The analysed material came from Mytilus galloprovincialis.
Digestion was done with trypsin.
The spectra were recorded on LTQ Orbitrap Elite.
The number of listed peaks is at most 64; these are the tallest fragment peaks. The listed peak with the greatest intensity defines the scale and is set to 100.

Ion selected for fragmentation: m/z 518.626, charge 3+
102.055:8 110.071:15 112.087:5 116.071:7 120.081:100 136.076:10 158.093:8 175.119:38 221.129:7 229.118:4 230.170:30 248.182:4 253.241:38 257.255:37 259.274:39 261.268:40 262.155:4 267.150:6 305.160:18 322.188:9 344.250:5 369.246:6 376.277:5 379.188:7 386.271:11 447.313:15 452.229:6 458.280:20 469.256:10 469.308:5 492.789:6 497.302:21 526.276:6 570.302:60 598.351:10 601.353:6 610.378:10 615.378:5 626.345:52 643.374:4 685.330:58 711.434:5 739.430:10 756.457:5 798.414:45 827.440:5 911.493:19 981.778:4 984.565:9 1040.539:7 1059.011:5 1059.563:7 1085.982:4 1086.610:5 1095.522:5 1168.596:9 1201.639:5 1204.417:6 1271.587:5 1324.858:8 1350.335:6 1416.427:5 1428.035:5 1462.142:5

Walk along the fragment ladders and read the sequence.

Precursor m/z 518.626, charge 3+, neutral mass 1552.856 Da.

y series, read from the C-terminus, beginning at water plus a proton (19.018):
y1 175.119: +156.101 = R
y2 322.188: +147.069 = F
y3 469.256: +147.068 = F
y4 570.302: +101.046 = T
y5 685.330: +115.028 = D
y6 798.414: +113.084 = L/I
y7 911.493: +113.079 = L/I
y8 1040.539: +129.046 = E
y9 1168.596: +128.057 = Q
Gap from the last y ion to MH+: 385.27 = R with the terminal +229.16

For the b series, read from the N-terminus and start from a proton (1.007):
b1 386.271: +385.264 = R with the terminal +229.16
b3 643.374: +257.103 = a gap (could be A + W, or C(+57.02) + P, or E + Q, in either order)
b4 756.457: +113.083 = L/I
b6 984.565: +228.108 = a gap (could be D + L/I, or E + V, or M + P, in either order)

The peptide comes out as (tmt)-RQELLDTFFR, calculated mass 1552.856 Da. The masses do not tell L from I, so that choice is not read from the ladders.

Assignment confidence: 0.99
Identified fragments: Imm-E (102.06); Imm-R-NH3 (112.09); Imm-F (120.08); y1-NH3 (158.09); y1 (175.12); internal-LD (229.12); whole tag (230.17); y2-NH3 (305.16); y2 (322.19); b1 (386.27); y3-NH3 (452.23); y3 (469.26); b6++ (492.79); b2-NH3 (497.30); y4 (570.30); a3 (615.38); b3-NH3 (626.35); b3 (643.37); y5 (685.33); b4-NH3 (739.43); b4 (756.46); y6 (798.41); y7 (911.49); b6 (984.57); y8 (1040.54); y9 (1168.60)